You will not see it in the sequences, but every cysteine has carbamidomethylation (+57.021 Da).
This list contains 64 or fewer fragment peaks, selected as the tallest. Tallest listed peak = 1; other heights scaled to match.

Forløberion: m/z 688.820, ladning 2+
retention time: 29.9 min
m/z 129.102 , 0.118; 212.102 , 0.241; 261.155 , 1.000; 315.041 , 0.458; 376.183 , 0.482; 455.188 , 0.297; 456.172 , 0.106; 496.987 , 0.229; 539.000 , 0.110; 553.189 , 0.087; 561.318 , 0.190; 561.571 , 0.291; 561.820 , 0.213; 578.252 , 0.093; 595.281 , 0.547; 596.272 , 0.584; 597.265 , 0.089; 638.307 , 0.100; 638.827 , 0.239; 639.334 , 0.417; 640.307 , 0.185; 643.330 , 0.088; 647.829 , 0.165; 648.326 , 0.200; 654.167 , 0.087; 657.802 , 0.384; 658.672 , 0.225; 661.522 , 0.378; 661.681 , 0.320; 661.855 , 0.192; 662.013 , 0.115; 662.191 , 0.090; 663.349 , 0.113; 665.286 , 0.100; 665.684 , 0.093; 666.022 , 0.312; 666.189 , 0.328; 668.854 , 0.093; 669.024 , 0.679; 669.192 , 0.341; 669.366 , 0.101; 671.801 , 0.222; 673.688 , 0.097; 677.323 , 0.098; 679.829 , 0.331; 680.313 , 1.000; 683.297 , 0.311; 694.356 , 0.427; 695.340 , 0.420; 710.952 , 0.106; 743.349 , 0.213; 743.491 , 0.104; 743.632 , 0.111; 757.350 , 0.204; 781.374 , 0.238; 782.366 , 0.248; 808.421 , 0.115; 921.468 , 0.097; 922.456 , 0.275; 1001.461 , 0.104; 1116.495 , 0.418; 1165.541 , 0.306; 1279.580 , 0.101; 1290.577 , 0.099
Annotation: y2 +NK (261.155), y3 +N(deam) (376.183), y5 +GY (596.272), y6 +V (695.340), y7 +I (808.421), y8 +N (922.456), y10 +NE (1165.541), y11 +N (1279.580), y11++ (640.307), b2 +PN (212.102), b4 +NE (455.188), b7 +NIV (781.374), b9 +GY (1001.461), b10 +N(deam) (1116.495), y1-H2O (129.102), b6-NH3 (665.286), prec-H2O++ (679.829), prec-NH3++ (680.313)
Candidate peptides:
- PNNENIVGYN(deam)NK (confidence 80%)
- PNNEN(deam)IVGYNNK (confidence 5%)
Protein: Pre-mRNA-processing-splicing factor 8 (PRPF8, Q6P2Q9) | Location: 1120-1131 | Protein's organism: Homo sapiens

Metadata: The sample originates from Homo sapiens. Method used for fragmentation: HCD.